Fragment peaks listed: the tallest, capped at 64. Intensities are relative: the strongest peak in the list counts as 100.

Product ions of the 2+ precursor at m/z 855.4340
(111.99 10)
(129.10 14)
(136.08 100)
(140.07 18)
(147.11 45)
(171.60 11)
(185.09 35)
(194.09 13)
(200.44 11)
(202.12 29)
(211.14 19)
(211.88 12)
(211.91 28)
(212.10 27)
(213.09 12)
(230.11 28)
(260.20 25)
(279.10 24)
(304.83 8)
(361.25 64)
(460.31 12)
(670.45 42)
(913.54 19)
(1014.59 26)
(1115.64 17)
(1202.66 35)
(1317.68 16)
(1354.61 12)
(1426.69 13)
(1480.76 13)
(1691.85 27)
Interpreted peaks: y1 = 147.11 | y2 = 260.20 | y3 = 361.25 | y4 = 460.31 | y6 = 670.45 | y8 = 913.54 | y9 = 1014.59 | y10 = 1115.64 | y11 = 1202.66 | y12 = 1317.68 | y13 = 1480.76 | b2 = 230.11 | y1-H2O = 129.10 | b2-H2O = 212.10 | b2-NH3 = 213.09 | a2 = 202.12 | int PI = 211.14 | int YD = 279.10 | immonium Y = 136.08
Ranking:
#1 QTYDSTTNEPIVTIK (confidence 0.99)
Elemental formula: C74H120N18O28 | Precursor error: +0.9 ppm | Intensity explained: 74% | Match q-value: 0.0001 | Species: Bacillus subtilis | Measured neutral mass: 1708.853 Da | Stretches of unproven order: Q1-T2, N8-E9, P10-I11

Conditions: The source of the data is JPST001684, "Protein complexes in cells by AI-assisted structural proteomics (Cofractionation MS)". Species of origin: Bacillus subtilis subsp. subtilis str. 168. Sample details: strain: 168. The protease here was trypsin. Measurements were performed with Q Exactive as the instrument.